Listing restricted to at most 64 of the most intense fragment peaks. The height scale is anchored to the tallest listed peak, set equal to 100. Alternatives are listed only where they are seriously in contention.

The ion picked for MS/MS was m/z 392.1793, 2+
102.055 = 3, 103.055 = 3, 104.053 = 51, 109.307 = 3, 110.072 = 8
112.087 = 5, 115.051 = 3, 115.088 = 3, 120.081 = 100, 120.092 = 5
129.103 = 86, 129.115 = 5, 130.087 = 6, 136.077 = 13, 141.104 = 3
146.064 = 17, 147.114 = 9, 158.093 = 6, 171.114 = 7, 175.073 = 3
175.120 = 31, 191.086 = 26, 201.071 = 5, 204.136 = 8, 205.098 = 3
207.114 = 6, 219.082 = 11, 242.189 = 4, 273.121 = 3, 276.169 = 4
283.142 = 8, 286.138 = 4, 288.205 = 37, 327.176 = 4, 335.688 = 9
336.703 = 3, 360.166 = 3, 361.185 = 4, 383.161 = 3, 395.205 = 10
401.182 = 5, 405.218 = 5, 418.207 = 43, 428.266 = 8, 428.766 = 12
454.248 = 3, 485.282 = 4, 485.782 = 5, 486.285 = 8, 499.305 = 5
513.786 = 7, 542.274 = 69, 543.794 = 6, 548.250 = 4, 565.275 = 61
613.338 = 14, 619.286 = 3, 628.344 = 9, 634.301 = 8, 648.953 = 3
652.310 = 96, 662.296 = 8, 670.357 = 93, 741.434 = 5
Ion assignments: 175.12 -> y1, 361.19 -> y3, 418.21 -> y4, 565.28 -> y5, 283.14 -> y5++, 652.31 -> y6, 219.08 -> b2, 158.09 -> y1-NH3, 273.12 -> y2-NH3, 401.18 -> y4-NH3, 548.25 -> y5-NH3, 634.30 -> y6-H2O, 201.07 -> b2-H2O, 191.09 -> a2, 205.10 -> internal FG, 104.05 -> imm M, 112.09 -> imm R-NH3, 120.08 -> imm F, 129.12 -> imm R
Match: MSFGADR (0.99)
Modifications: none; Elemental formula: C32H50N10O11S; Explained intensity: 47%; Cleavages seen: 5 of 6; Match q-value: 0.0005; From protein: Electron transfer flavoprotein small subunit (DEACI_2541, A0A8S0WZA0); Residues: 74-80; Protein's organism: Acididesulfobacillus acetoxydans; Observed mass: 782.344 Da; Residues whose order the peaks leave open: A5-D6

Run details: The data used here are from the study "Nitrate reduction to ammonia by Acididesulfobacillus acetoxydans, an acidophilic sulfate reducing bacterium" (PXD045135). Organism: Acididesulfobacillus acetoxydans. The sample: strain: DSM 29876; material: cells; medium: anoxic basal medium with glycerol and yeast extract; time: mid-exponential phase; treatment: nitrate as electron acceptor (20 mM nitrate). Protease used: trypsin. Mass spectrometer Orbitrap Exploris 480, fragmentation HCD.